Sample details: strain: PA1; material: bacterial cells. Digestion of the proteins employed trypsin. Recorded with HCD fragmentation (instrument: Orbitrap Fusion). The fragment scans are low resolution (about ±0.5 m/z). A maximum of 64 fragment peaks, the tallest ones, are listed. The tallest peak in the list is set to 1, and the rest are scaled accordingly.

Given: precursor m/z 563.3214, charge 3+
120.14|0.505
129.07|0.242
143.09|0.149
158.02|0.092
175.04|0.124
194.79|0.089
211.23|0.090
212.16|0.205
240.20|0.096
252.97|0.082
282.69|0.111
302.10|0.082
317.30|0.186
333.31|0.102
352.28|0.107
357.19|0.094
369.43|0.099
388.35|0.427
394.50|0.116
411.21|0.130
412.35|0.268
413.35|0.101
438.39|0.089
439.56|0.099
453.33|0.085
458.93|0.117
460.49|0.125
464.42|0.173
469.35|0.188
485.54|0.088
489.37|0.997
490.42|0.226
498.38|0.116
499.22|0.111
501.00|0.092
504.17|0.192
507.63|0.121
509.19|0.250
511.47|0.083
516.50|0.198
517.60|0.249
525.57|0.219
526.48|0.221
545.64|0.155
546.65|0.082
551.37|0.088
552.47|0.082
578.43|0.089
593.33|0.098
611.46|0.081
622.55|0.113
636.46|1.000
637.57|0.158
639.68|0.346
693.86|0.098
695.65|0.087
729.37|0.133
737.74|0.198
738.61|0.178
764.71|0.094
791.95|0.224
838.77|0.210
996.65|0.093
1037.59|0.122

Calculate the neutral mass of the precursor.
By the relation M = (m/z − 1.00728) × 3, M is 1686.942 Da.

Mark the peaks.
| m/z | ion |
|---|---|
| 317.30 | y3 +AAR |
| 388.35 | y4 +A |
| 194.79 | y4 2+ |
| 489.37 | y5 +T |
| 636.46 | y6 +F |
| 525.57 | y10 2+ |
| 695.65 | y13 2+ +LNL |
| 412.35 | b4 |
| 526.48 | b5 +N |
| 120.14 | F immonium |
| 413.35 | b4 M+1 |
| 490.42 | y5 M+1 |
| 637.57 | y6 M+1 |

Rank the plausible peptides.
GLKLNLPNTTFTAAAR (confident)

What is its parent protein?
Acetylornithine aminotransferase (argD, A0A2N9AL58), residues 332 to 347.

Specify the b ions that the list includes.
b4 and b5.